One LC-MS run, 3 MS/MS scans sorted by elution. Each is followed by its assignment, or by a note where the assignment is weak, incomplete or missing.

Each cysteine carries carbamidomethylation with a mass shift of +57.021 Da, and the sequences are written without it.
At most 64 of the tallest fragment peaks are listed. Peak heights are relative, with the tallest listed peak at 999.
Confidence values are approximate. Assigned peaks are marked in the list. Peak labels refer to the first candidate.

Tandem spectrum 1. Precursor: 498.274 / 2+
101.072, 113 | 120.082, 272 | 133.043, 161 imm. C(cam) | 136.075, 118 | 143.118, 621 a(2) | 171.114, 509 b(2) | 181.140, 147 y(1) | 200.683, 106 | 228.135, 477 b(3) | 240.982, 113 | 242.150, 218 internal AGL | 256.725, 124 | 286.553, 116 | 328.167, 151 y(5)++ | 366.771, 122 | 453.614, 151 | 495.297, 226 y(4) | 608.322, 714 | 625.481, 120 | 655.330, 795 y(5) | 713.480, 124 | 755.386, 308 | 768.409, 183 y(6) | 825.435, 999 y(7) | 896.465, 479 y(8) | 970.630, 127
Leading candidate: VAGLCSNIR[Label:13C(6)]
Estimated probability: 0.99
Formula: C34[13C]6H72N14O13S | Calculated mass: 994.5325 Da | Backbone bonds with an ion: 6 of 8 | Precursor neutral mass: 994.533 Da

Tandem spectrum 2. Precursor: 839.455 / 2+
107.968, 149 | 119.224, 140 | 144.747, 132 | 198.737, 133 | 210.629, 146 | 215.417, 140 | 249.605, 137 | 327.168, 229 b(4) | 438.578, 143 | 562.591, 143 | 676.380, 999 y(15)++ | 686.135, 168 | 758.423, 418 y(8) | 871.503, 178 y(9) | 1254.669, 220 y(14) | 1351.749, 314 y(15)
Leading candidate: APSAPPGTGALPPAAPSGR[Label:13C(6)]
Estimated probability: 0.60
Precursor neutral mass: 1676.895 Da

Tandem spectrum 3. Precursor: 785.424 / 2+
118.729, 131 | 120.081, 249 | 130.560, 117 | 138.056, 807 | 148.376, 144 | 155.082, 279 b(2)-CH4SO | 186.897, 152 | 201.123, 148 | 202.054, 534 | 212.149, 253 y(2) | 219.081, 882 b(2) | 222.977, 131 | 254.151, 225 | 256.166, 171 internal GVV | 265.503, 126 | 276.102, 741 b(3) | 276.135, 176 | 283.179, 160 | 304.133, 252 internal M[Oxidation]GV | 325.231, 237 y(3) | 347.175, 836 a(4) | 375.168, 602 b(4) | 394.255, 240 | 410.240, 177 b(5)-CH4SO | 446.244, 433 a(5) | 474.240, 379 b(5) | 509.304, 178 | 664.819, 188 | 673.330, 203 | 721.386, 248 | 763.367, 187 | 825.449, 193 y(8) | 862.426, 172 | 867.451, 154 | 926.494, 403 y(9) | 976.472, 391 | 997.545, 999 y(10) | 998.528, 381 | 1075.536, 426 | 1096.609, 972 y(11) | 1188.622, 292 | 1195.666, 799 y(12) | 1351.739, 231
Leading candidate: AM[Oxidation]GVVVATGVNTEIGK[Label:13C(6)15N(2)]
Estimated probability: 0.99
Formula: C60[13C]6H116N16[15N]2O23S | Calculated mass: 1568.8323 Da | Backbone bonds with an ion: 9 of 15 | Precursor neutral mass: 1568.833 Da

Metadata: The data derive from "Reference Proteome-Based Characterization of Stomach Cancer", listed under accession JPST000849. Derived from Homo sapiens. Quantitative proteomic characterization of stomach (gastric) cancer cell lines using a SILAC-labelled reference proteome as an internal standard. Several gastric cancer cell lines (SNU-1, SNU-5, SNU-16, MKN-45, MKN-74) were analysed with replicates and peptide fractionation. Experimental condition: strain: SNU-5; material: cells; health: stomach cancer; fraction: fraction 7. Digested with trypsin. For these measurements the instrument was Q Exactive and fragmentation was done by HCD.